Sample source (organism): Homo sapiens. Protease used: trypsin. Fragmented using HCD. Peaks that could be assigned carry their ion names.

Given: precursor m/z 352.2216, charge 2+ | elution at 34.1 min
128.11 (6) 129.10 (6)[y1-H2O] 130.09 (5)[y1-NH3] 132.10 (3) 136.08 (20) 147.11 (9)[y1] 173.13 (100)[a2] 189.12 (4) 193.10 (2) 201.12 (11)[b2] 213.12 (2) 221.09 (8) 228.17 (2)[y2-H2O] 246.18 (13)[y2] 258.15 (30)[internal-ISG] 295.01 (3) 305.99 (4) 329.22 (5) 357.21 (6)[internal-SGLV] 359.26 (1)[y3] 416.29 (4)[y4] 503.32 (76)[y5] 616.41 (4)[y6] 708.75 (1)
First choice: SISGLVK
Assignment confidence: 0.99
Modifications: none
Monoisotopic mass: 702.4276 Da
Precursor error: +1.5 ppm
Backbone bonds with an ion: 6 of 6
Protein: Katanin p80 WD40 repeat-containing subunit B1 (KATNB1, Q9BVA0)
Position in protein: 625-631